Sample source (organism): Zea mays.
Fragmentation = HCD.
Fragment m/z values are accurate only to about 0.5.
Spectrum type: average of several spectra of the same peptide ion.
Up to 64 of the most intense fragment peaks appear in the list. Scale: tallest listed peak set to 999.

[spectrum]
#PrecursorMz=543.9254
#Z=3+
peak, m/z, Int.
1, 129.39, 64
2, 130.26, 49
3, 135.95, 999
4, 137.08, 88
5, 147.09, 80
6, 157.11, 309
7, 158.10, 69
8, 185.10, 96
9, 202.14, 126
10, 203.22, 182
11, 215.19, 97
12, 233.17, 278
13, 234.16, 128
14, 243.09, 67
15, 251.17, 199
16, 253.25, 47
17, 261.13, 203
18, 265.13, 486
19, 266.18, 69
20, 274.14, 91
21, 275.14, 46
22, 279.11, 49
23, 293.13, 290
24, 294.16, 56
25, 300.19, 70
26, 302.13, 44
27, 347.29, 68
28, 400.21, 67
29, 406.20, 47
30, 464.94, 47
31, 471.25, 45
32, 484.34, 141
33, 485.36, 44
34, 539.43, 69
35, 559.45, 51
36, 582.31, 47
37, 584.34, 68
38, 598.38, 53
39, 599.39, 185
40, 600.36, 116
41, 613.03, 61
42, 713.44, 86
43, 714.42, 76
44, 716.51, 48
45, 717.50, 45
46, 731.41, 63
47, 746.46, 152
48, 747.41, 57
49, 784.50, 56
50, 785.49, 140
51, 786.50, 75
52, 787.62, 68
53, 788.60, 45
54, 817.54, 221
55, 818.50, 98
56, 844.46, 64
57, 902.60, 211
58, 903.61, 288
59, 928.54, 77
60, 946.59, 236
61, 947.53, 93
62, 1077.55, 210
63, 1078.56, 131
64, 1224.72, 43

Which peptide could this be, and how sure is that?
YELFMEAFDHISK (confidence 99%)

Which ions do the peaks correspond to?
y(2) = 234.16, y(3) = 347.29, y(4) = 484.34, y(5) = 599.39, y(5)++ = 300.19, y(6) = 746.46, y(7) = 817.54, y(8) = 946.59, y(9) = 1077.55, y(9)++ = 539.43, y(10) = 1224.72, y(10)++ = 613.03, b(2) = 293.13, b(3) = 406.20, y(5)-NH3 = 582.31, y(8)-H2O = 928.54, a(2) = 265.13, Y immonium = 135.95, y(4) isotope = 485.36, y(6) isotope = 747.41, y(7) isotope = 818.50, y(8) isotope = 947.53, y(9) isotope = 1078.56

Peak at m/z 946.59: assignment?
At m/z 946.59: y(8), corresponding to the last 8 residues (EAFDHISK), charge 1+.

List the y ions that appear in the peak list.
y2, y3, y4, y5, y6, y7, y8, y9 and y10.

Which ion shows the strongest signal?
At m/z 135.95: Y immonium, corresponding to the immonium ion of tyrosine.